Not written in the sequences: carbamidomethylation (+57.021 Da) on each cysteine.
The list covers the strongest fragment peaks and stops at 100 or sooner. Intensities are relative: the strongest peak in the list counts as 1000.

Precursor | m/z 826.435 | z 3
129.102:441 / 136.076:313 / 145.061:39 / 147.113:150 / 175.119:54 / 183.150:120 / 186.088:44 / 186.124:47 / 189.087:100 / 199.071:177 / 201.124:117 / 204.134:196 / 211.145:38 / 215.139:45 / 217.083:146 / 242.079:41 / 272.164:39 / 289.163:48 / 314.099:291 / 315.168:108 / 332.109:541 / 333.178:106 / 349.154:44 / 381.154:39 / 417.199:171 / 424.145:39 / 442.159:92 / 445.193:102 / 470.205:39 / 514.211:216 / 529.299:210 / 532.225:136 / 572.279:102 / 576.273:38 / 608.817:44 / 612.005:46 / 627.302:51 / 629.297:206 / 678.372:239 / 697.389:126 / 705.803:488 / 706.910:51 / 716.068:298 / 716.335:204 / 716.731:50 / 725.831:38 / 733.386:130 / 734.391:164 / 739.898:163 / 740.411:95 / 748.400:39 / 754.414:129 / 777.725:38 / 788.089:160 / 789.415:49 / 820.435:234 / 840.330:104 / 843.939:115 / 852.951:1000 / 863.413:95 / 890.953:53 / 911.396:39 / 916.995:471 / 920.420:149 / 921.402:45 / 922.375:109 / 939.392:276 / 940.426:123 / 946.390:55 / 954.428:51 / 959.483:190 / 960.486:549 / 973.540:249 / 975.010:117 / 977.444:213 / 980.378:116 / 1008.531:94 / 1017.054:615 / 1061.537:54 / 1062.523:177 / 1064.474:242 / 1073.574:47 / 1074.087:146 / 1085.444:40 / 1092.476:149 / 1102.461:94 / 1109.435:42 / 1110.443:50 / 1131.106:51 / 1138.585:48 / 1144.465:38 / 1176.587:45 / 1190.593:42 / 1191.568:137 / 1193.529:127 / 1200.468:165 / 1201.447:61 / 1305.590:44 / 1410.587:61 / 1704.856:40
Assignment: DTDISIKPEGVREPDKPAPVEGK (confidence 0.99)
Elemental formula: C107H177N29O38
Source protein: Reticulon-1 (RTN1, Q16799)
Position in protein: 226-248
Organism: Homo sapiens
Fragment assignments:
129.102 y1-H2O
147.113 y1
186.124 y2-H2O
189.087 a2
199.071 b2-H2O
201.124 int(IS)
204.134 y2
217.083 b2
314.099 b3-H2O
315.168 y3-H2O
332.109 b3
333.178 y3
417.199 a4
445.193 b4
514.211 b5-H2O
529.299 y5
532.225 b5
627.302 b6-H2O
697.389 y7
716.068 y20 3+
739.898 y14 2+
754.414 y21 3+
788.089 y22 3+
820.435 parent-H2O 3+
843.939 y16-H2O 2+
852.951 y16 2+
890.953 b16 2+
916.995 y17 2+
973.540 y18 2+
975.010 b18 2+
1017.054 y19 2+
1131.106 y21 2+

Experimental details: Source organism: Homo sapiens. Conditions of this sample: material: cell line; strain: IOSE7675. Digest: trypsin. For these spectra the fragmentation method was HCD.